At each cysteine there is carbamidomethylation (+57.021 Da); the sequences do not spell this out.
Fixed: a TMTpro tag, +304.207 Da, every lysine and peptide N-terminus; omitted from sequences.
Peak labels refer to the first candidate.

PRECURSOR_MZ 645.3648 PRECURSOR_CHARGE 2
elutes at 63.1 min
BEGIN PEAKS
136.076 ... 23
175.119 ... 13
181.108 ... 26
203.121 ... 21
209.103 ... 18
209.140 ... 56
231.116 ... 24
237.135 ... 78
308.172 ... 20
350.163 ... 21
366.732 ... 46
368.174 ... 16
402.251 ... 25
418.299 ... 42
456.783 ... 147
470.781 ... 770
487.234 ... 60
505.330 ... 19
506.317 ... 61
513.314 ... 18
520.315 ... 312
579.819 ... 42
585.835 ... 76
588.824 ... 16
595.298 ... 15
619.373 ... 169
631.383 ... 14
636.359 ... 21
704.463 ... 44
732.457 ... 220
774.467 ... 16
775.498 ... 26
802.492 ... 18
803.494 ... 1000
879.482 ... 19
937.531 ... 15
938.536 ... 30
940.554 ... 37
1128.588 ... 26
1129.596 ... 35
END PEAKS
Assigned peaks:
487.23,y4
418.30,b1
505.33,b2
619.37,b3
732.46,b4
803.49,b5
940.55,b6
470.78,b6 2+
520.32,b7 2+
585.84,b8 2+
704.46,a4
775.50,a5
636.36,p-H2O 2+
181.11,int. AH-CO
203.12,int. VM-CO
209.10,int. AH
209.14,int. HV-CO
231.12,int. VM
237.14,int. HV
308.17,int. AHV
368.17,int. HVM
Peptide: LSNLAHVMT, 99%
Mods: only the fixed ones | Molecular formula: C50[13C]7H97N13[15N]2O16S | Monoisotopic mass: 1288.7134 Da | Matched intensity: 84% | Bonds covered: 8 of 8 | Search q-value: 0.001 | Protein: Protein furry homolog (Fry, E9Q8I9) | Termini: one end was not made by the enzyme | Stretches of unproven order: none

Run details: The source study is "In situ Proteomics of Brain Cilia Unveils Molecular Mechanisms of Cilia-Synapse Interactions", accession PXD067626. The biological source of the sample is Mus musculus. The peptides come from proteins digested with trypsin. Fragmentation type: HCD.